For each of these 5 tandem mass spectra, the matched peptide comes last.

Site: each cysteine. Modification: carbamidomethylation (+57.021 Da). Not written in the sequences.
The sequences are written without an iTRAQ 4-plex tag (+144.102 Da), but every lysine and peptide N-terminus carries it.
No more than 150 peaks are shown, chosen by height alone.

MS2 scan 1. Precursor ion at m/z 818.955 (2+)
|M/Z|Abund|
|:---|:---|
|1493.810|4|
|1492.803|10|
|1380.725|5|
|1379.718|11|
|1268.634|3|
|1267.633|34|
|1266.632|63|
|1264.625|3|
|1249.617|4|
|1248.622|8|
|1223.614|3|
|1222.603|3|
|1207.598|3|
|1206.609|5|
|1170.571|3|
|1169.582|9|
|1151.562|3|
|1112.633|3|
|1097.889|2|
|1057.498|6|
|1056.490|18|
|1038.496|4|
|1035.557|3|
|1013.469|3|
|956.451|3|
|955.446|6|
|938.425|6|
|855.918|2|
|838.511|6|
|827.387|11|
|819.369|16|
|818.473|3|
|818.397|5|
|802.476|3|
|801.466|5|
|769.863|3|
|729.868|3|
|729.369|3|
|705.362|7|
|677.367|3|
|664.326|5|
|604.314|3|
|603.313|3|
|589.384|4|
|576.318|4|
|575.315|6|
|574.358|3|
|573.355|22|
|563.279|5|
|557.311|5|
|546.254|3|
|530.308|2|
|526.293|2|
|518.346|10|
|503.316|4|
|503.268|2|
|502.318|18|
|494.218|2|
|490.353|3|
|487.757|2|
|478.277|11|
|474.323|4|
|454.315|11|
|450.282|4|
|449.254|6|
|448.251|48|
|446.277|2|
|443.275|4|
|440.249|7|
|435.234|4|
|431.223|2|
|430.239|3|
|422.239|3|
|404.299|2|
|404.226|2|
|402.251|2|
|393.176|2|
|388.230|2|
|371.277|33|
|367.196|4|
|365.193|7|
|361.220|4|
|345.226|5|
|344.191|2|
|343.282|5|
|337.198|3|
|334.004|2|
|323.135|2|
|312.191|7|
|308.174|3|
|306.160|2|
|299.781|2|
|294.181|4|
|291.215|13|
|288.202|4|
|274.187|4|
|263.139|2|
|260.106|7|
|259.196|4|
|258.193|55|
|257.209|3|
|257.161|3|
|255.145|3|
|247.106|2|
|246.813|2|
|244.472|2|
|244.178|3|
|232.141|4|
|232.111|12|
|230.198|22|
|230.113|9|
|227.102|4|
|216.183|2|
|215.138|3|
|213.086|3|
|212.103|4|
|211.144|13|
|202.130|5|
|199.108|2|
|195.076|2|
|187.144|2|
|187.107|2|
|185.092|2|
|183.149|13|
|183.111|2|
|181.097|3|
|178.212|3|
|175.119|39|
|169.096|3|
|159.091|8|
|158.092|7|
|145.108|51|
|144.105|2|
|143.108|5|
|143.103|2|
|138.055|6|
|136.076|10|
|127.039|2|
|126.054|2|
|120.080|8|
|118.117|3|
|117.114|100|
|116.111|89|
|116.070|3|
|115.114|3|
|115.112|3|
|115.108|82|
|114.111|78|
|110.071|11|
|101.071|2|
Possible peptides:
1) LLPLTQYTDSSVR | 99%
Chemical formula: C70[13C]3H121N18[15N]O23
Intensity explained: 69%
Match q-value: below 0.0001
Protein match: Protein HGH1 homolog (Hgh1, Q8C3I8)
Order taken from the database: none
Peak labels: tag reporter at 117.114, tag reporter at 116.111, tag reporter at 115.108, tag reporter at 114.111, y11 at 1266.632, b1 at 258.193, tag ion at 145.108, y4 at 448.251, y1 at 175.119, y11 13C at 1267.633, b2 at 371.277, a1 at 230.198, y9 at 1056.490, internal LP at 211.144, internal LP-CO at 183.149, y7 at 827.387, y12 at 1379.718, immonium Y at 136.076, y10 at 1169.582, internal TQ at 230.113, y11-H2O at 1248.622, internal PLT at 312.191, y1-NH3 at 158.092, internal PLTQ at 440.249, y8 at 955.446, y8-NH3 at 938.425, y4 13C at 449.254, y9 13C at 1057.498, a2 at 343.282, y6 at 664.326, y12 13C at 1380.725, y5 at 563.279, internal PLT-H2O at 294.181, y11-H2O 13C at 1249.617, internal TQ-H2O at 212.103, b1 13C at 259.196, y2 at 274.187, y3 at 361.220, y4-H2O at 430.239, y10-H2O at 1151.562, tag reporter at 115.114, internal LT at 215.138, internal PLTQY at 603.313, tag reporter 13C at 118.117, y8 13C at 956.451, y11 13C2 at 1268.634, tag reporter at 115.112, internal PLTQY 13C at 604.314, internal SV-H2O at 169.096, y2-NH3 at 257.161, y5-NH3 at 546.254, y4-NH3 at 431.223, immonium Q at 101.071, internal TQY at 393.176, y3-NH3 at 344.191, internal SV at 187.107, internal LT-CO at 187.144

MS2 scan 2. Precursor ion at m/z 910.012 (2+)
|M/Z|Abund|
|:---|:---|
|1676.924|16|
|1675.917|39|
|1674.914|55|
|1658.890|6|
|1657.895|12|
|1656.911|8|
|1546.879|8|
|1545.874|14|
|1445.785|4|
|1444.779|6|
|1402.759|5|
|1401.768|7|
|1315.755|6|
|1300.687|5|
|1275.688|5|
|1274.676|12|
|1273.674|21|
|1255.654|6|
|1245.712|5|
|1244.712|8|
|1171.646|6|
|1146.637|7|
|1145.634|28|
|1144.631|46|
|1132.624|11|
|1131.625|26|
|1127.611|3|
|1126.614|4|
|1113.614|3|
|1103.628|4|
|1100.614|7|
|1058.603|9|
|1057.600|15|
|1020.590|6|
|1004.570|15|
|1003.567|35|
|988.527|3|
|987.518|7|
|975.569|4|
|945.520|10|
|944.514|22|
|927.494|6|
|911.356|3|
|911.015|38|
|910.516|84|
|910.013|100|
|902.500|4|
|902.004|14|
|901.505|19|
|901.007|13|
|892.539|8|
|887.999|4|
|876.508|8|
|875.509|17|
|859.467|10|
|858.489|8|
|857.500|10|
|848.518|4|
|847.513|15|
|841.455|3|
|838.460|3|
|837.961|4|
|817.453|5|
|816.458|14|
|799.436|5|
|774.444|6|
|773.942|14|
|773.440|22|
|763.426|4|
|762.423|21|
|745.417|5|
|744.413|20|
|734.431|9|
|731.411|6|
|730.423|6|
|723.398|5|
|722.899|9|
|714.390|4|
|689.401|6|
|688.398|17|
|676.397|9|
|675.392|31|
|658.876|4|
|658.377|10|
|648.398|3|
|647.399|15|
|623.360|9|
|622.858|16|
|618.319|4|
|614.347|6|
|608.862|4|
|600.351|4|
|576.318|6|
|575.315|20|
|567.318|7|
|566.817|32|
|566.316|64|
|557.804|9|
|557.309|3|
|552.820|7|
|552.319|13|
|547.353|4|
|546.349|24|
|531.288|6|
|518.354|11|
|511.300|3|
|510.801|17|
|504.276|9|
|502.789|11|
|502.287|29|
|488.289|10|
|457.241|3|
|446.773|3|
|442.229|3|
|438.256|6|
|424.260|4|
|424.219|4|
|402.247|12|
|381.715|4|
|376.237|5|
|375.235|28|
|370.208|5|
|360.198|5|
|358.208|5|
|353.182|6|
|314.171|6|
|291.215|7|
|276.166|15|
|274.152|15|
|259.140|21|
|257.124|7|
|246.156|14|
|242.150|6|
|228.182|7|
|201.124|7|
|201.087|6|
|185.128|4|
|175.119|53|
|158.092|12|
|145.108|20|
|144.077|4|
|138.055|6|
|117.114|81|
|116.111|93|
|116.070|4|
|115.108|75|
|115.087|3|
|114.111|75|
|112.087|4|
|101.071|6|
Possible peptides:
1) EKESLQQLAEVTR | 99%
Chemical formula: C72[13C]6H135N21[15N]2O26
Intensity explained: 83%
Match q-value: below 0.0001
Protein match: Glucosidase 2 subunit beta (Prkcsh, O08795)
Order taken from the database: none
Peak labels: p²⁺ at 910.013, tag reporter at 116.111, p²⁺ 13C at 910.516, tag reporter at 117.114, tag reporter at 114.111, tag reporter at 115.108, b7²⁺ at 566.316, y1 at 175.119, y10 at 1144.631, p²⁺ 13C2 at 911.015, b6 at 1003.567, b7²⁺ 13C at 566.817, b3 at 675.392, b6²⁺ at 502.287, y10 13C at 1145.634, y3 at 375.235, b7 at 1131.625, b2 at 546.349, y8 at 944.514, y12²⁺ at 773.440, y11 at 1273.674, y2-NH3 at 259.140, b4 at 762.423, tag ion at 145.108, y5 at 575.315, b4-H2O at 744.413, p-NH3²⁺ at 901.505, y6 at 688.398, b5 at 875.509, b8²⁺ at 622.858, a5 at 847.513, y9 at 1057.600, a3 at 647.399, y2 at 276.166, b1 at 274.152, b6 13C at 1004.570, y12 at 1545.874, y12²⁺ 13C at 773.942, a1 at 246.156, y7 at 816.458, p-NH3²⁺ 13C at 902.004, p-H2O²⁺ at 901.007, y11 13C at 1274.676, internal KE at 402.247, y1-NH3 at 158.092, b7 13C at 1132.624, b6²⁺ 13C at 502.789, a2 at 518.354, b9²⁺ at 658.377, b5-H2O at 857.500, y8 13C at 945.520, y4 at 504.276, y9 13C at 1058.603, b8²⁺ 13C at 623.360, b10²⁺ at 722.899, b7-NH3²⁺ at 557.804, a4 at 734.431, b3 13C at 676.397, b8 at 1244.712, y12 13C at 1546.879, b5-NH3 at 858.489, b5 13C at 876.508, internal SL at 201.124, y10 13C2 at 1146.637, internal QQ at 257.124, b7²⁺ 13C2 at 567.318, b8-NH3²⁺ at 614.347, y12²⁺ 13C2 at 774.444, y8-NH3 at 927.494, internal LAE at 314.171, y11-H2O at 1255.654, internal AE at 201.087, immonium Q at 101.071, y6 13C at 689.401, b9 at 1315.755, internal LQ at 242.150, b10 at 1444.779, y5 13C at 576.318, y11 13C2 at 1275.688, b10²⁺ 13C at 723.398, y3-NH3 at 358.208, y3 13C at 376.237, b4-H2O 13C at 745.417, b8 13C at 1245.712, y7-NH3 at 799.436, internal LQQ at 370.208, a7 at 1103.628, y10-H2O at 1126.614, b9²⁺ 13C at 658.876, b10-NH3²⁺ at 714.390, b4 13C at 763.426, b10 13C at 1445.785, immonium R-NH3 at 112.087, a5 13C at 848.518, p-NH3²⁺ 13C2 at 902.500, b2 13C at 547.353, a6 at 975.569, internal LA at 185.128, y5-H2O at 557.309, internal QLAE at 442.229, y10-H2O 13C at 1127.611, b7-H2O at 1113.614, internal SLQQ at 457.241, a3 13C at 648.398

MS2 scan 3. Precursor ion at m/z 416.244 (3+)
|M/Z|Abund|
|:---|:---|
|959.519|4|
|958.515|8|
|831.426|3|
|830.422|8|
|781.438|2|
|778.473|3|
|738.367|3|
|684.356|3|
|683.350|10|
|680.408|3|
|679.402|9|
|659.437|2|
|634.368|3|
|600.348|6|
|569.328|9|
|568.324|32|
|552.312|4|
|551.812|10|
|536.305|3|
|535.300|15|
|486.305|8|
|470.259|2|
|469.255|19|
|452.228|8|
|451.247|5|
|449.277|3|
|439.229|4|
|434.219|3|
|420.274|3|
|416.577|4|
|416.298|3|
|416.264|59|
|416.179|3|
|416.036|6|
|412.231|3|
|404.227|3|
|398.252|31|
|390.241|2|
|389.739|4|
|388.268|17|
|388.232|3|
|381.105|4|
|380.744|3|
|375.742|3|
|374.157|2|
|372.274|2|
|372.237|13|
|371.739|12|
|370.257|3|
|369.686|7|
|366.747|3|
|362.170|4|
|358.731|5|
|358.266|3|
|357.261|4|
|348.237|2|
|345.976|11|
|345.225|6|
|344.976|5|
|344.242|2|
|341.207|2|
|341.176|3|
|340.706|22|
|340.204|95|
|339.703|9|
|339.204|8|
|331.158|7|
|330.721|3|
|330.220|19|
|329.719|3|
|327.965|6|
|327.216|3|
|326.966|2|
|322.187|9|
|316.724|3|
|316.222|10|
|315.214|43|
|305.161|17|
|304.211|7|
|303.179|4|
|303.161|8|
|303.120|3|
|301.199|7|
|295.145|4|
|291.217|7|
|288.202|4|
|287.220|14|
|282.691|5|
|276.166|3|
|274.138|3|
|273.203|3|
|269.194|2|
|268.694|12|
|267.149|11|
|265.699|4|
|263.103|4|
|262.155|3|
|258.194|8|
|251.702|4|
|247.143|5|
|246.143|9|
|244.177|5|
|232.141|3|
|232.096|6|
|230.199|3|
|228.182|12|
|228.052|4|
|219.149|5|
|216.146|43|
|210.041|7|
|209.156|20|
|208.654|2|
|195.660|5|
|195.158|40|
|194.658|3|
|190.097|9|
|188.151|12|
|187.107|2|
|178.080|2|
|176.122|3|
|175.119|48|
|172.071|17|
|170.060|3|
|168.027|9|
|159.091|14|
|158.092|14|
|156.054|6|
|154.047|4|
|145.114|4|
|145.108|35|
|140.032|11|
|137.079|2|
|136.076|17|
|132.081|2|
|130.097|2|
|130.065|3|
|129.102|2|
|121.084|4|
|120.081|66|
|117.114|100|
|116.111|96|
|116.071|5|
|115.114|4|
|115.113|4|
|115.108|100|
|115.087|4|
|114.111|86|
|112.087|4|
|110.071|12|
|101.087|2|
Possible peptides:
1) KFDVFFR | 99%
Chemical formula: C56[13C]6H91N13[15N]2O12
Intensity explained: 51%
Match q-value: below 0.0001
Protein match: Dynein axonemal heavy chain 3 (Dnah3, Q8BW94)
Order taken from the database: none
Peak labels: tag reporter at 115.108, tag reporter at 117.114, tag reporter at 116.111, b3²⁺ at 340.204, tag reporter at 114.111, immonium F at 120.081, y1 at 175.119, tag ion at 145.108, y4 at 568.324, b3²⁺ 13C at 340.706, b1²⁺ at 209.156, y3 at 469.255, y2-NH3 at 305.161, y1-NH3 at 158.092, y5 at 683.350, b3 at 679.402, y2 at 322.187, y4 13C at 569.328, y3-NH3 at 452.228, y6 at 830.422, b2²⁺ at 282.691, y3-H2O at 451.247, internal FDV at 362.170, b4²⁺ at 389.739, immonium F 13C at 121.084, immonium R-NH3 at 112.087, tag reporter at 115.113, tag reporter at 115.114, y6 13C at 831.426, b3 13C at 680.408, b4 at 778.473, y1 13C at 176.122, y5 13C at 684.356, y3 13C at 470.259, b4²⁺ 13C at 390.241, b3²⁺ 13C2 at 341.207

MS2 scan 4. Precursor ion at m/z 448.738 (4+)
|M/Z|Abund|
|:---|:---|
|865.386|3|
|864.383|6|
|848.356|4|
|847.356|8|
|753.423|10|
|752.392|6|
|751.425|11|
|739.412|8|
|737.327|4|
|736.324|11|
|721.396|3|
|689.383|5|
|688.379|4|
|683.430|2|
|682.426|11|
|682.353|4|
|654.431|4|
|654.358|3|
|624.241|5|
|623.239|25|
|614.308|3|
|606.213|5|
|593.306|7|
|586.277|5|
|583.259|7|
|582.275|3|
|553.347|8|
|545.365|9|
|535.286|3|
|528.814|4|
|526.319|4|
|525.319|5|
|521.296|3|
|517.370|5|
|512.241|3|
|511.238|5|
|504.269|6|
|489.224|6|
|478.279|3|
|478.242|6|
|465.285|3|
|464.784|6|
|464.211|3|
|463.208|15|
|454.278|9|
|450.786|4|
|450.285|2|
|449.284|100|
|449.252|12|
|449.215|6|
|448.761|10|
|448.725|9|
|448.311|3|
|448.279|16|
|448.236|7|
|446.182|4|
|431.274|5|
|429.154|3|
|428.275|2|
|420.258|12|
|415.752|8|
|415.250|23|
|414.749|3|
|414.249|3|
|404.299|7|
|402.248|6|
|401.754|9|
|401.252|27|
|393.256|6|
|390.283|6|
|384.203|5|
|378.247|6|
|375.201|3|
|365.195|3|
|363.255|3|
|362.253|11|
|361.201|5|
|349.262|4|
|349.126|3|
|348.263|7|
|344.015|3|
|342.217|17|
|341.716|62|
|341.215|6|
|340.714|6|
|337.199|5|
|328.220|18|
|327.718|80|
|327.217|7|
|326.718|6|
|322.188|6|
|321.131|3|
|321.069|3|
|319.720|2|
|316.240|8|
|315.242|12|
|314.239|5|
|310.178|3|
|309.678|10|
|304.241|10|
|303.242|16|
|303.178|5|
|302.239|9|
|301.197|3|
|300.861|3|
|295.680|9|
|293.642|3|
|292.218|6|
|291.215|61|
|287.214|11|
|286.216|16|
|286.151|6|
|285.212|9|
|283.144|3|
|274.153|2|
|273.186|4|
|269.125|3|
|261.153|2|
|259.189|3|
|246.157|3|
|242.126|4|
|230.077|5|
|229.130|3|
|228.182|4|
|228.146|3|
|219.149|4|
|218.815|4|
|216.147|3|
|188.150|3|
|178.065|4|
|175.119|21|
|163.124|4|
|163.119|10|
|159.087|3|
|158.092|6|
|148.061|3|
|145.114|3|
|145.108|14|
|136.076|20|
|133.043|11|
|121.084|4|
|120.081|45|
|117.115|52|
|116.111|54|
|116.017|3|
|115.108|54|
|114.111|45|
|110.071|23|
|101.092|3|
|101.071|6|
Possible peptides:
1) KGAHFVQLCCQR | 99%
Chemical formula: C71[13C]6H126N24[15N]2O19S2
Intensity explained: 41%
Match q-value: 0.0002
Protein match: Methylcrotonoyl-CoA carboxylase beta chain, mitochondrial (Mccc2, Q3ULD5)
Order taken from the database: K1-A3
Peak labels: b4²⁺ at 341.716, tag reporter at 116.111, tag reporter at 115.108, tag reporter at 117.115, tag reporter at 114.111, immonium F at 120.081, y4 at 623.239, immonium H at 110.071, b5²⁺ at 415.250, y1 at 175.119, b4²⁺ 13C at 342.217, y3 at 463.208, tag ion at 145.108, b4 at 682.426, immonium C(cam) at 133.043, y5 at 736.324, b3 at 545.365, y6-NH3 at 847.356, b5²⁺ 13C at 415.752, y6 at 864.383, b6²⁺ at 464.784, y1-NH3 at 158.092, y2-NH3 at 286.151, immonium Q at 101.071, y4 13C at 624.241, y4-NH3 at 606.213, a3 at 517.370, internal HFV at 384.203, y2 at 303.178, y3-NH3 at 446.182, b7²⁺ at 528.814, y5 13C at 737.327, b3²⁺ at 273.186, immonium F 13C at 121.084, a4 at 654.431, y6-NH3 13C at 848.356, y6 13C at 865.386, y3 13C at 464.211, b4³⁺ at 228.146, b6²⁺ 13C at 465.285, internal FVQ at 375.201, b4 13C at 683.430

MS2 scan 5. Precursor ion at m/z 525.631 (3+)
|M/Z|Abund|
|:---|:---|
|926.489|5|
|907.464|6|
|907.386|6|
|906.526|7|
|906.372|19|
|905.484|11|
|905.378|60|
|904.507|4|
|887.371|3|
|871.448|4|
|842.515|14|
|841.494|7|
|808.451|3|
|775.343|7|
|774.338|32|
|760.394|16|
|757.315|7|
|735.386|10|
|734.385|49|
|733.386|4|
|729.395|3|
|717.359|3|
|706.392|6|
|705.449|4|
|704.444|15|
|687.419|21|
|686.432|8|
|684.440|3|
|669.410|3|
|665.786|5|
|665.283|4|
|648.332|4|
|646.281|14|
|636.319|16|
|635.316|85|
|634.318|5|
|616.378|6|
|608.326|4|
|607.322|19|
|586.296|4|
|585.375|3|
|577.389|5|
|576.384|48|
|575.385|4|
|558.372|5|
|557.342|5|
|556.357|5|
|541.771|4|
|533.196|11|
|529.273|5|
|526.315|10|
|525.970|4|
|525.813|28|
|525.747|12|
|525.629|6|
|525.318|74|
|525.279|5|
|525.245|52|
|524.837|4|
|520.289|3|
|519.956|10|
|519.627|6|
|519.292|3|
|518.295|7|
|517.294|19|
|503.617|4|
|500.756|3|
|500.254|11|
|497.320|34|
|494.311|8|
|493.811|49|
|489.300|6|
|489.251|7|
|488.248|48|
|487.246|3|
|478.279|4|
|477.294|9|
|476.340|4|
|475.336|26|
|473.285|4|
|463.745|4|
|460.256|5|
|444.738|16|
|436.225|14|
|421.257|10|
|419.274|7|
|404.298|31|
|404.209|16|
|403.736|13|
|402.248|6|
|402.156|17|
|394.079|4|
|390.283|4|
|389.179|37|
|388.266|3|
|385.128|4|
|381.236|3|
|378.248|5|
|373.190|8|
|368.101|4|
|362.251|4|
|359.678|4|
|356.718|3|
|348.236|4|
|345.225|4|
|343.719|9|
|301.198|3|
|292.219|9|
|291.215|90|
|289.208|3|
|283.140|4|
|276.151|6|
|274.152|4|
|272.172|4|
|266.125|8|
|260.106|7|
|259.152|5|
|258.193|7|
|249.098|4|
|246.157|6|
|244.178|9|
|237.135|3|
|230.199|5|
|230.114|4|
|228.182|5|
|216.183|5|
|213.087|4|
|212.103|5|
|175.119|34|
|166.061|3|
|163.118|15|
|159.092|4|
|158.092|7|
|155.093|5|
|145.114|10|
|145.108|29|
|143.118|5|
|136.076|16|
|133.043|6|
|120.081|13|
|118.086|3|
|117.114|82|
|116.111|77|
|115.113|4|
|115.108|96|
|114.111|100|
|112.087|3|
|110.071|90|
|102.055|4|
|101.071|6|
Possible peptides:
1) EDVFVHQTAIK | 99%
Chemical formula: C66[13C]6H115N17[15N]2O20
Intensity explained: 56%
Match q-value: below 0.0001
Order taken from the database: none
Peak labels: tag reporter at 114.111, tag reporter at 115.108, immonium H at 110.071, y1 at 291.215, b4 at 635.316, tag reporter at 117.114, tag reporter at 116.111, b5 at 734.385, y4 at 576.384, b3 at 488.248, b2 at 389.179, y2 at 404.298, tag ion at 145.108, y3 at 475.336, y5-NH3 at 687.419, a4 at 607.322, b4 13C at 636.319, y5 at 704.444, b6²⁺ at 436.225, immonium F at 120.081, b7²⁺ at 500.254, p-NH3³⁺ at 519.956, y6²⁺ at 421.257, b5 13C at 735.386, y1 13C at 292.219, y5-H2O²⁺ at 343.719, y5-H2O at 686.432, internal HQ at 266.125, y6 at 841.494, b3 13C at 489.251, immonium Q at 101.071, a1 at 246.157, p-H2O³⁺ at 519.627, p³⁺ at 525.629, a5 at 706.392, y4 13C at 577.389, y4-H2O at 558.372, a3 at 460.256, internal QT-H2O at 212.103, immonium E at 102.055, b1 at 274.152, internal QT at 230.114, y5 13C at 705.449, b6 at 871.448, b8-H2O²⁺ at 541.771, a4 13C at 608.326, b9²⁺ at 586.296, y3 13C at 476.340, tag reporter at 115.113, internal VH at 237.135, b7²⁺ 13C at 500.756, p-NH3³⁺ 13C at 520.289

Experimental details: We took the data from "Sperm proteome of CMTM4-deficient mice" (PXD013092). The analysed material came from Mus musculus. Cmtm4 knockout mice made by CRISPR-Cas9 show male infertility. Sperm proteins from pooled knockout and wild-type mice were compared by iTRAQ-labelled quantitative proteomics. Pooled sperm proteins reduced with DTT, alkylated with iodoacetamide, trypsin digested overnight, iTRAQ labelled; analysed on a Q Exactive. Experimental condition: material: sperm; itraq mix: Cmtm4 knockout and wild type. Protease for the digest: trypsin. The experiment used Q Exactive as its mass spectrometer.